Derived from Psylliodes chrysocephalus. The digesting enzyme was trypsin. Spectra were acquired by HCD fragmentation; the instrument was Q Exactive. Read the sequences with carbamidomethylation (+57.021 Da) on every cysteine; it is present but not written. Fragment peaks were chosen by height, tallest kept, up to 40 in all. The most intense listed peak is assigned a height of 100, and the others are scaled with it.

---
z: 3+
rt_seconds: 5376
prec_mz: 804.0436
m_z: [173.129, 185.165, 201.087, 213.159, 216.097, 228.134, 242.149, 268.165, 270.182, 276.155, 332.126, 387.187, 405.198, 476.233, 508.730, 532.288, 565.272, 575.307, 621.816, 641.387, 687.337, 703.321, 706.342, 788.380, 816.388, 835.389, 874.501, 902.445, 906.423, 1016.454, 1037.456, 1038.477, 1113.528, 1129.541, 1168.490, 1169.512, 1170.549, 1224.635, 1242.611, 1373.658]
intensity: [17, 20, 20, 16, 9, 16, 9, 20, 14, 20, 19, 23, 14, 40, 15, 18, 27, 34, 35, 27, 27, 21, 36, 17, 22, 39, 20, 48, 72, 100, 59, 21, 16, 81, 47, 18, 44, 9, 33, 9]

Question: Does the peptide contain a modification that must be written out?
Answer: No reportable modification.

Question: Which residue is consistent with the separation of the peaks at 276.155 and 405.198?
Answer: That is a gap of 129.043, so it matches glutamate (E) (residue mass 129.043).

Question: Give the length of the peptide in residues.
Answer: The peptide has 21 residues.

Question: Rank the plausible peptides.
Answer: IPTDPYEAELLMMAEMVAEEK 0.99

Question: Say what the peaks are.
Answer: 276.155 (y2) | 405.198 (y3) | 476.233 (y4) | 575.307 (y5) | 706.342 (y6) | 835.389 (y7) | 906.423 (y8) | 1037.456 (y9) | 1168.490 (y10) | 687.337 (b6) | 816.388 (b7) | 1016.454 (b9) | 1129.541 (b10) | 1242.611 (b11) | 1373.658 (b12) | 387.187 (y3-H2O) | 1224.635 (b11-H2O) | 788.380 (a7) | 201.087 (int. EA) | 332.126 (int. MAE)

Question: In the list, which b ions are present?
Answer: b6, b7, b9, b10, b11 and b12.

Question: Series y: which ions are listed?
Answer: y2, y3, y4, y5, y6, y7, y8, y9 and y10.